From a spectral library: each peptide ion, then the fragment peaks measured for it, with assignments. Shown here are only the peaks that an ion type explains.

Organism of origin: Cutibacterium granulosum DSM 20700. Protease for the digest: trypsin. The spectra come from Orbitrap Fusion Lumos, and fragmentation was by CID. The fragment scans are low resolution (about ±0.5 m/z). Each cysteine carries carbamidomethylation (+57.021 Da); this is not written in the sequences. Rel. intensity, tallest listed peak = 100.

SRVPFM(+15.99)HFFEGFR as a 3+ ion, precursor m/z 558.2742
244.03	6	b2
326.26	21	b3-NH3
379.22	25	y3
422.27	29	b4-H2O
427.28	7	b7-H2O^2+
436.37	30	b7^2+
470.47	9	y7^2+
490.27	16	y4-H2O
508.27	21	y4
509.72	26	b8^2+
569.33	6	b5-H2O
583.52	6	b9^2+
587.39	13	b5
648.17	14	b10^2+
655.37	100	y5
656.42	33	y5 iso1
676.41	41	b11^2+
734.41	23	b6
735.50	13	b6 iso1
802.42	47	y6
803.45	13	y6 iso1
871.53	10	b7
939.51	14	y7
940.62	10	y7 iso1
Est. probability: 99%

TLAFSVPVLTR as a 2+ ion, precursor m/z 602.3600
187.09	14	a2
215.08	14	b2
286.15	23	b3
405.18	11	a4
415.23	5	b4-H2O
433.24	20	b4
495.54	7	y9^2+
502.21	4	b5-H2O
520.23	11	b5
585.37	100	y5
586.43	18	y5 iso1
593.52	12	prec-H2O^2+
619.31	27	b6
620.24	9	b6 iso1
684.54	20	y6
685.50	5	y6 iso1
771.52	47	y7
772.53	13	y7 iso1
918.59	35	y8
919.56	9	y8 iso1
989.65	48	y9
990.68	18	y9 iso1
1029.60	5	b10
Est. probability: 99%